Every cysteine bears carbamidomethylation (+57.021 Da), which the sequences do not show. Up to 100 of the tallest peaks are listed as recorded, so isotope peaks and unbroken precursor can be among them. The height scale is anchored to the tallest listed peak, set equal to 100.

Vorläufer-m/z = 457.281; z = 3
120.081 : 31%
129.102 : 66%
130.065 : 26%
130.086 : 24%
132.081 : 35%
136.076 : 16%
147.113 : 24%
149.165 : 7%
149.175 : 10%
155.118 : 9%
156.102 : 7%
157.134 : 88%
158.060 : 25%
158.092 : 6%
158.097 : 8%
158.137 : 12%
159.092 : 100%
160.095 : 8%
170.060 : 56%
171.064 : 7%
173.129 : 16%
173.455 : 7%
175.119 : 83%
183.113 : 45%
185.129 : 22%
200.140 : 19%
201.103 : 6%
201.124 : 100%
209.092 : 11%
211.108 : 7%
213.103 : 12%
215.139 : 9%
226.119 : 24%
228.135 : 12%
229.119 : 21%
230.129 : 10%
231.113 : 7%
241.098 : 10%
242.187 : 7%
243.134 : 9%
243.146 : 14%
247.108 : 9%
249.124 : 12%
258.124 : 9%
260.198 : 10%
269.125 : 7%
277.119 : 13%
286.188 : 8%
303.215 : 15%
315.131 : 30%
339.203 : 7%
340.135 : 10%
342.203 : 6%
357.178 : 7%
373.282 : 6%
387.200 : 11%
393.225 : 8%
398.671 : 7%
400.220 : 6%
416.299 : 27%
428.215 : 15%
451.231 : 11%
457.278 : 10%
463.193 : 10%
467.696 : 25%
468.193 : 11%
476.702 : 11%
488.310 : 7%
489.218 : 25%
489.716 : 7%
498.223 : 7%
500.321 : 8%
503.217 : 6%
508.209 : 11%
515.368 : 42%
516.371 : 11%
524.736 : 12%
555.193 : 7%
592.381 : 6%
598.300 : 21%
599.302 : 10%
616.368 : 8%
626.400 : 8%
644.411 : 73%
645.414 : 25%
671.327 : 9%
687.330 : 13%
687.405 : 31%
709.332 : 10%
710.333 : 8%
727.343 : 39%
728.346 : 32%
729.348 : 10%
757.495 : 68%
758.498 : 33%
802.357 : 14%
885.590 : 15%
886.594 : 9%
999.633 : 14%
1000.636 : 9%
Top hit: WALNKLEVLKR (prob. 0.99)
Formula: C64H108N18O15 | Theoretical neutral mass: 1368.8242 Da | Backbone bonds with an ion: 10 of 10 | Protein: Isoleucine--tRNA ligase (ileS, Q8RH47) | Organism: Fusobacterium nucleatum | Neutral mass: 1368.821 Da | Order not fixed by the main ion series: none
Peak assignments: 158.092 (y1-NH3), 159.092 (Imm-W), 160.095 (Imm-W 13C), 175.119 (y1), 200.140 (y3-NH3²⁺), 230.129 (a2), 258.124 (b2), 286.188 (y2-NH3), 303.215 (y2), 342.203 (internal LEV), 416.299 (y3), 500.321 (y8²⁺), 515.368 (y4), 516.371 (y4 13C), 592.381 (y10²⁺), 626.400 (y5-H2O), 644.411 (y5), 645.414 (y5 13C), 757.495 (y6), 758.498 (y6 13C), 885.590 (y7), 886.594 (y7 13C), 999.633 (y8), 1000.636 (y8 13C)

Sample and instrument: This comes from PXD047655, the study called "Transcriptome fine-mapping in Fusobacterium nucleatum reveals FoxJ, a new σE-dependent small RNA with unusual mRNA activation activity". Organism: Fusobacterium nucleatum subsp. nucleatum ATCC 23726. Digestion enzyme: trypsin. The mass spectrometer used was Orbitrap Fusion, with HCD as the fragmentation method.